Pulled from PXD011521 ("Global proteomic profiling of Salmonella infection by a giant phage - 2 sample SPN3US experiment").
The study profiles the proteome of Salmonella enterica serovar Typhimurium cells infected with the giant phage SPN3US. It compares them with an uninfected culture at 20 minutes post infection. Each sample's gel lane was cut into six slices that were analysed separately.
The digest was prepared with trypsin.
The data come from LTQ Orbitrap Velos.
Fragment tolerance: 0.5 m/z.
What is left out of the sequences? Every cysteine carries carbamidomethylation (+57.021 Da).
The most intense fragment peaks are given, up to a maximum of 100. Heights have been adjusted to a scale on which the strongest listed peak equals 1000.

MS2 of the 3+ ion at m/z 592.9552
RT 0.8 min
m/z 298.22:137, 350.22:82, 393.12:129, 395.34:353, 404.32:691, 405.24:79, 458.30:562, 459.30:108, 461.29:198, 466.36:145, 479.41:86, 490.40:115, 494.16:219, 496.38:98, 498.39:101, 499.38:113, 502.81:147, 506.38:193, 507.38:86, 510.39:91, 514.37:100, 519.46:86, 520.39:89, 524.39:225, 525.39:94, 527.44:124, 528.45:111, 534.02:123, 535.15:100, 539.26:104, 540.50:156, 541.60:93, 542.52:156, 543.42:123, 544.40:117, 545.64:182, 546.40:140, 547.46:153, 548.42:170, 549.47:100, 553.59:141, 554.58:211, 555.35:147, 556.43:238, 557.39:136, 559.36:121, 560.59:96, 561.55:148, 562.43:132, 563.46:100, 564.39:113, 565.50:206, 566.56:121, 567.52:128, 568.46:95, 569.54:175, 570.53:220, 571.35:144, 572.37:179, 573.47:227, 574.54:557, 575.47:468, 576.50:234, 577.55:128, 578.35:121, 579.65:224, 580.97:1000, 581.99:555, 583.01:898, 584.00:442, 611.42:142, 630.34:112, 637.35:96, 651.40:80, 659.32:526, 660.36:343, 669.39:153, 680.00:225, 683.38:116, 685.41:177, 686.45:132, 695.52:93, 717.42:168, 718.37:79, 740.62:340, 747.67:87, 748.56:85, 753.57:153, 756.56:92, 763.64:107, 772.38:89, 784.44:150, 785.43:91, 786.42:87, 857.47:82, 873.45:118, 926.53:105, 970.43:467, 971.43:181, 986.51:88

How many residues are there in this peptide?
A total of 16 residues.

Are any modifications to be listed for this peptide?
Nope.

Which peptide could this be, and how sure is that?
ASIFHIEGDPDHPVSR
Probability: 99%
Alternatives: n/a

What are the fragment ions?
b11-H2O(2+) at 583.01, y7(2+) at 404.32, y4 at 458.30, b9 at 970.43, b5 at 556.43, y12(2+) at 680.00, b9 isotope at 971.43, b6 at 669.39, y13(2+) at 753.57, y11(2+) at 611.42, y9(2+) at 490.40, y4 isotope at 459.30

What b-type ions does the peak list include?
b5, b6 and b9.

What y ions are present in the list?
y4, y7, y9, y11, y12 and y13.